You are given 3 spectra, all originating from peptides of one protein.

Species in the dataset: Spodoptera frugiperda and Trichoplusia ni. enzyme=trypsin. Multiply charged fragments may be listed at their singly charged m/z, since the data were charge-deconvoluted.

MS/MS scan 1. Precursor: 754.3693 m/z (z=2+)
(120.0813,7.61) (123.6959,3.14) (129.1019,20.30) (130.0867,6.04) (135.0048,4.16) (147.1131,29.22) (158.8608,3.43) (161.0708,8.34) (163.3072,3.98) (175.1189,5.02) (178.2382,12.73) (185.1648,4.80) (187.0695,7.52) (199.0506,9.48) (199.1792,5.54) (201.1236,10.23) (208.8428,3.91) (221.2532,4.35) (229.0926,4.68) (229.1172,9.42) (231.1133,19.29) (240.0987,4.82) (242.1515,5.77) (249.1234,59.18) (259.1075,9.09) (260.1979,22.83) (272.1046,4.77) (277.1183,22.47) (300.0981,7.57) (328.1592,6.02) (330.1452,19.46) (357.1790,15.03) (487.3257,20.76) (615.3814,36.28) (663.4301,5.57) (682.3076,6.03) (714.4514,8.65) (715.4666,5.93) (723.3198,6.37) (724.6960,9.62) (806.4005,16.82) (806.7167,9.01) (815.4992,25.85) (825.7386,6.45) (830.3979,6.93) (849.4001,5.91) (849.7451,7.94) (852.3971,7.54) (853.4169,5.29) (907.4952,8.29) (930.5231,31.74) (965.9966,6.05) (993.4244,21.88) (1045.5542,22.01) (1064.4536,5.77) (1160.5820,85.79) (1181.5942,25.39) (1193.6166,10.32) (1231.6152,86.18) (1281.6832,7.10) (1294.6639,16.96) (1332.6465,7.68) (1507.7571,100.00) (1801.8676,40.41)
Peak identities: 147.1131: y1, 260.1979: y2, 487.3257: y4, 615.3814: y5, 714.4514: y6, 815.4992: y7, 930.5231: y8, 1045.5542: y9, 1160.5820: y10, 1231.6152: y11, 277.1183: b2, 129.1019: y1-H2O, 130.0867: y1-NH3, 259.1075: b2-H2O, 330.1452: b3-H2O, 249.1234: a2, 187.0695: int(AD), 201.1236: int(TV), 120.0813: imm. F
Top hit: EFADDDTVQNIIK
Reliability: 0.99
Lower-ranked matches: none close

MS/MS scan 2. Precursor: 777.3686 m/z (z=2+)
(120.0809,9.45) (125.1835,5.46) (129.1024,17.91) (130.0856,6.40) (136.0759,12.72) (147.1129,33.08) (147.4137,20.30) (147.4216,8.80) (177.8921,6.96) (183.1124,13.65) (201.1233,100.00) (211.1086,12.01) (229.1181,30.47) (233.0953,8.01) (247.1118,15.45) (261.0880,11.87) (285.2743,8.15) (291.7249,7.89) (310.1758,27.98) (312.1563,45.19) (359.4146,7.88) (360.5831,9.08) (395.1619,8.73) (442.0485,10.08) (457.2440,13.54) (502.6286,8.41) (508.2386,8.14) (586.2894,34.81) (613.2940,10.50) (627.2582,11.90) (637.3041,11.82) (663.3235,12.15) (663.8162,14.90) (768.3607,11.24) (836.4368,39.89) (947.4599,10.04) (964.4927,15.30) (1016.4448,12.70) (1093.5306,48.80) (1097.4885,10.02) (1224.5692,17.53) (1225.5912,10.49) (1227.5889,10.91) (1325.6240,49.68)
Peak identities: 147.1129: y1, 310.1758: y2, 457.2440: y3, 586.2894: y4, 836.4368: y6, 964.4927: y7, 1093.5306: y8, 1224.5692: y9, 1325.6240: y10, 663.3235: y10++, 229.1181: b2, 1097.4885: b9, 129.1024: y1-H2O, 130.0856: y1-NH3, 947.4599: y7-NH3, 211.1086: b2-H2O, 312.1563: b3-H2O, 201.1233: a2, 768.3607: precursor-H2O++, 233.0953: int(TM), 261.0880: int(ME), 120.0809: imm. F, 136.0759: imm. Y
Top hit: EVTMEQHIEFYK
Reliability: 0.99
Lower-ranked matches: none close

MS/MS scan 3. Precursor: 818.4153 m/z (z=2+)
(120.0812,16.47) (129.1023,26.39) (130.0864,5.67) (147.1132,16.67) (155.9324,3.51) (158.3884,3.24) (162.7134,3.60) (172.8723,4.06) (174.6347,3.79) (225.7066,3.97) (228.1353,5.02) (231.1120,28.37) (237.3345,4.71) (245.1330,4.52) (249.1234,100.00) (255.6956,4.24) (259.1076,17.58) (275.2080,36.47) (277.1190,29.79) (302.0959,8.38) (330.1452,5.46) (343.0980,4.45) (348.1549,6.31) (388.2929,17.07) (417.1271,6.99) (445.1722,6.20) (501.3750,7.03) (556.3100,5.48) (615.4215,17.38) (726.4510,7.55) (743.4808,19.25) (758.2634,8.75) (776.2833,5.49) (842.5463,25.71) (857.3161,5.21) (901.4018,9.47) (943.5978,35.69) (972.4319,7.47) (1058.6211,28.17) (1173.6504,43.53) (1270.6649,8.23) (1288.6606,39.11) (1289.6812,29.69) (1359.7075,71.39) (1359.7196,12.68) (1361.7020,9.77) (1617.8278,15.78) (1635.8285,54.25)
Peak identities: 147.1132: y1, 275.2080: y2, 388.2929: y3, 501.3750: y4, 615.4215: y5, 743.4808: y6, 842.5463: y7, 943.5978: y8, 1058.6211: y9, 1173.6504: y10, 1288.6606: y11, 1359.7075: y12, 277.1190: b2, 348.1549: b3, 129.1023: y1-H2O, 130.0864: y1-NH3, 726.4510: y6-NH3, 1270.6649: y11-H2O, 259.1076: b2-H2O, 330.1452: b3-H2O, 445.1722: b4-H2O, 776.2833: b7-H2O, 249.1234: a2, 1635.8285: precursor, 228.1353: int(VQ), 417.1271: int(ADDD), 120.0812: imm. F
Top hit: EFADDDTVQNIIKK
Reliability: 0.99
Lower-ranked matches: none close

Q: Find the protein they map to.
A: Heat shock protein 75 kDa, mitochondrial (LOC113508241, A0A7E5X1F1, Trichoplusia ni).

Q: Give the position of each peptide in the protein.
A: EFADDDTVQNIIK (257-269), EFADDDTVQNIIKK (257-270), EVTMEQHIEFYK (299-310).

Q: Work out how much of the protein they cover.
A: 4% (26 of 695 residues).